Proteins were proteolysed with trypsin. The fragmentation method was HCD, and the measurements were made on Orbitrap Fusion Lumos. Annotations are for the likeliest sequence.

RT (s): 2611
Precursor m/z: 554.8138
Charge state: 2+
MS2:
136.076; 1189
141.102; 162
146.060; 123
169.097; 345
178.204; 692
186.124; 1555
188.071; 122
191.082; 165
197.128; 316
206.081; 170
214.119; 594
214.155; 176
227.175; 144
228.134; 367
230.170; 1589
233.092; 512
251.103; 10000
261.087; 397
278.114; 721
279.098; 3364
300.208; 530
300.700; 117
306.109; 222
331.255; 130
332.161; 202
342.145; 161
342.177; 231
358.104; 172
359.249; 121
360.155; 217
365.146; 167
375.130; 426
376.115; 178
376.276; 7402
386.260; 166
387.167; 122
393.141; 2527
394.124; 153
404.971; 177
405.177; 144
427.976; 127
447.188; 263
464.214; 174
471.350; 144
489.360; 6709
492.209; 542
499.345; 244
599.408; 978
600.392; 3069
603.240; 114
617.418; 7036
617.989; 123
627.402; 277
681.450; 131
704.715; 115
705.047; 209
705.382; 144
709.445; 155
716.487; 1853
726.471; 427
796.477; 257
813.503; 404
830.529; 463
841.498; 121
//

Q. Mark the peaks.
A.
376.276  y1 +K(tmt)
489.360  y2 +I
617.418  y3 +Q
716.487  y4 +V
830.529  y5 +N
279.098  b2 +DY
393.141  b3 +N
492.209  b4 +V
359.249  y1-NH3
471.350  y2-H2O
599.408  y3-H2O
600.392  y3-NH3
813.503  y5-NH3
261.087  b2-H2O
375.130  b3-H2O
376.115  b3-NH3
603.240  b5-NH3
251.103  a2
365.146  a3
464.214  a4
186.124  internal NV-CO
214.119  internal NV
228.134  internal VQ
278.114  internal YN
342.177  internal NVQ
136.076  immonium Y
230.170  cleaved tag

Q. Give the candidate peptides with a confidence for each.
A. DYNVQIK(tmt)
Reliability: very high

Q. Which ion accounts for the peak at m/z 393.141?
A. The m/z 393.141 peak is b3, meaning the first 3 residues (DYN), charge 1+.

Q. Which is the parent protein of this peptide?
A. Vigilin (Hdlbp, Q8VDJ3), residues 902 to 908.

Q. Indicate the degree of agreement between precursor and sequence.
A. Theoretical m/z 554.8136; mass error +0.3 ppm.

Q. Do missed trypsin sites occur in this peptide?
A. Missed cleavages: none.